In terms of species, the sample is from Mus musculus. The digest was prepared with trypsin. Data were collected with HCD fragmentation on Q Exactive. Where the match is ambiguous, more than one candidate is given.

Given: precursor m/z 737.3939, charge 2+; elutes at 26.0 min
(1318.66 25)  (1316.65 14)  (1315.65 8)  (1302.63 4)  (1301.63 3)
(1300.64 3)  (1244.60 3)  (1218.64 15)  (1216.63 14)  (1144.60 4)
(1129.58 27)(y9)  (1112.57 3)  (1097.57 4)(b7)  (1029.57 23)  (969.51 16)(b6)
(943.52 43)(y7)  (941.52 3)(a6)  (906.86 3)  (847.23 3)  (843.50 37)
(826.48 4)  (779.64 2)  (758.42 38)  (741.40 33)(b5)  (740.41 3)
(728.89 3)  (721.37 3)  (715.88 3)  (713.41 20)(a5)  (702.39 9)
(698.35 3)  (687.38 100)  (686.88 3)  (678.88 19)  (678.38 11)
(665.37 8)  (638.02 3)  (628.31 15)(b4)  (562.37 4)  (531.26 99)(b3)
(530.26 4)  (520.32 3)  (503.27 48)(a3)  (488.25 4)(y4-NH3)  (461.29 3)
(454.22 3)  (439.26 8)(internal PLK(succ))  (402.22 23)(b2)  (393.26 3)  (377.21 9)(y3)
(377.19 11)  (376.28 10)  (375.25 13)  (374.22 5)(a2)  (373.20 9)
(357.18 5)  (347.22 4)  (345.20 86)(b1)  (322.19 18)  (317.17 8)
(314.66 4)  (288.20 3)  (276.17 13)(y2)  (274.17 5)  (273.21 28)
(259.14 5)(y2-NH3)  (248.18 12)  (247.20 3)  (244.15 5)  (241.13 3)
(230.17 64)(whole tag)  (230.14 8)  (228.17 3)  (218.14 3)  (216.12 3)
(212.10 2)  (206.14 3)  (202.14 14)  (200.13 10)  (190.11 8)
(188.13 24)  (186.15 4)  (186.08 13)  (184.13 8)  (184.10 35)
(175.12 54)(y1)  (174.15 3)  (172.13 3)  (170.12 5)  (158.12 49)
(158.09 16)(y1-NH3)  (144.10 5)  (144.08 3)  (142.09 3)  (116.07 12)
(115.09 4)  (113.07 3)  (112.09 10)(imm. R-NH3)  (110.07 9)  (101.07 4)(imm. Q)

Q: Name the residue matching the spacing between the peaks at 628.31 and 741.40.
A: Observed difference: 113.09. Matching residue: leucine or isoleucine (L/I). Residue mass: 113.08.

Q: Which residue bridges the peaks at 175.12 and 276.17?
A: The gap comes to 101.05. The residue that fits is threonine (T), residue mass 101.05.

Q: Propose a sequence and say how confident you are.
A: (tmt)-DGEPLK(succ)QTTR
Confidence: highly likely, 90%

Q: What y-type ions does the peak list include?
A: y1, y2, y3, y7 and y9.

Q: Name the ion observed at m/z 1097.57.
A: The peak at m/z 1097.57 comes from b7, that is, the first 7 residues (DGEPLKQ), charge 1+.

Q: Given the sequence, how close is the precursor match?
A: By calculation the m/z is 737.3910, which means an error of +4.0 ppm.